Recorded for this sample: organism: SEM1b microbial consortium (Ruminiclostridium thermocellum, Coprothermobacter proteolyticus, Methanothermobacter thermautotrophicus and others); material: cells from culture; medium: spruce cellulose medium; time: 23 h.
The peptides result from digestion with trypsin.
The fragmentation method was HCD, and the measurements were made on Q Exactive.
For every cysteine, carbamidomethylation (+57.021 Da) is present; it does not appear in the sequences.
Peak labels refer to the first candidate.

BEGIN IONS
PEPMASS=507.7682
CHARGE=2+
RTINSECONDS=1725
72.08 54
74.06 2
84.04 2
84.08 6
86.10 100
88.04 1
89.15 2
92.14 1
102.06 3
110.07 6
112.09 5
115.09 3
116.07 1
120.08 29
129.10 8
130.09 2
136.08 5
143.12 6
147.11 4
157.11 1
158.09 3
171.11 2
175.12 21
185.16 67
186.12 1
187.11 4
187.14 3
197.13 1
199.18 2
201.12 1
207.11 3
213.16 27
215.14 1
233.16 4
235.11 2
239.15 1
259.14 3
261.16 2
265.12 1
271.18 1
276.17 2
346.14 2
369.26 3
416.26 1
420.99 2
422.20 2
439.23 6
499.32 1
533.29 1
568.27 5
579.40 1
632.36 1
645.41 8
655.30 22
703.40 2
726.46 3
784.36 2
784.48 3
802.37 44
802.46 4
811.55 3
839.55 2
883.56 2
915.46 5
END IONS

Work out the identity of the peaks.
175.12,y1 +R
276.17,y2 +T
439.23,y3 +Y
568.27,y4 +E
655.30,y5 +S
802.37,y6 +F
915.46,y7 +L
213.16,b2 +VL
157.11,y1-H2O
158.09,y1-NH3
259.14,y2-NH3
422.20,y3-NH3
784.36,y6-H2O
185.16,a2
207.11,internal-FS-CO
233.16,internal-LF-CO
235.11,internal-FS
261.16,internal-LF
265.12,internal-YT
72.08,immonium V
74.06,immonium T
84.04,immonium E-H2O
86.10,immonium L/I
102.06,immonium E
112.09,immonium R-NH3
120.08,immonium F
136.08,immonium Y

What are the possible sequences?
VLFSEYTR
Posterior probability: 99%